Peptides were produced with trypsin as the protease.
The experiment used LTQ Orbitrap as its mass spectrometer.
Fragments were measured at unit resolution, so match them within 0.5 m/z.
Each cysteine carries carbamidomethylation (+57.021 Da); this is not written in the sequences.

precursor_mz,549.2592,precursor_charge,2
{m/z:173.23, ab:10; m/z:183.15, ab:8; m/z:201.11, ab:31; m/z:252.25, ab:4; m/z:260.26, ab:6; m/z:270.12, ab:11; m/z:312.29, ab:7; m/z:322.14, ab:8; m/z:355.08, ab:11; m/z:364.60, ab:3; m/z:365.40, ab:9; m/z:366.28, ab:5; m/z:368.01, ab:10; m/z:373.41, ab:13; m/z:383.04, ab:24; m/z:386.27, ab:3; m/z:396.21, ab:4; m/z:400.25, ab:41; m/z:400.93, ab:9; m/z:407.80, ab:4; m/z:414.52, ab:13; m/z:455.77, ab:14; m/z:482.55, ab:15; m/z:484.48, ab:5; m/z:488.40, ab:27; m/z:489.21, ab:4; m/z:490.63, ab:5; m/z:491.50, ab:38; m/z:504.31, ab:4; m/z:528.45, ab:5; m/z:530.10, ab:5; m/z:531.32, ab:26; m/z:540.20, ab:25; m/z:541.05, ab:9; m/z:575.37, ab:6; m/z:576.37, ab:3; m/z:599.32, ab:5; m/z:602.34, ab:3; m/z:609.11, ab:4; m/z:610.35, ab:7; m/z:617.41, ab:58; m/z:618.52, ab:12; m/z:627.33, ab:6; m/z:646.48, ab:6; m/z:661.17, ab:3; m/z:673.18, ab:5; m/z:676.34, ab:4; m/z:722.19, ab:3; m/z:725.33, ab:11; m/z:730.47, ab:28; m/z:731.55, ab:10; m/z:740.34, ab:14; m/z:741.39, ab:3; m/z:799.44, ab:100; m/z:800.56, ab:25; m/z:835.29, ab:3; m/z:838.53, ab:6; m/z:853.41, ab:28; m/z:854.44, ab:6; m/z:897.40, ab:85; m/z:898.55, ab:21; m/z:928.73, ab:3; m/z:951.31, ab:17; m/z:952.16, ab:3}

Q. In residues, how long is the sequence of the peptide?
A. 9 residues in total.

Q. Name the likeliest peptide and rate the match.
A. AES[+79.9663]LEDLLK (almost certain, 99%)

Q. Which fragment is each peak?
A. 260.26 = y2; 373.41 = y3; 488.40 = y4; 617.41 = y5; 730.47 = y6; 897.40 = y7; 201.11 = b2; 368.01 = b3; 610.35 = b5; 725.33 = b6; 838.53 = b7; 951.31 = b8; 599.32 = y5-H2O; 799.44 = y7-H3PO4; 400.25 = y7-H3PO4(2+); 928.73 = y8-H3PO4; 183.15 = b2-H2O; 270.12 = b3-H3PO4; 383.04 = b4-H3PO4; 627.33 = b6-H3PO4; 740.34 = b7-H3PO4; 853.41 = b8-H3PO4; 173.23 = a2; 540.20 = precursor-H2O(2+); 489.21 = y4 M+1; 618.52 = y5 M+1; 731.55 = y6 M+1; 741.39 = b7-H3PO4 M+1; 800.56 = y7-H3PO4 M+1; 854.44 = b8-H3PO4 M+1; 898.55 = y7 M+1; 952.16 = b8 M+1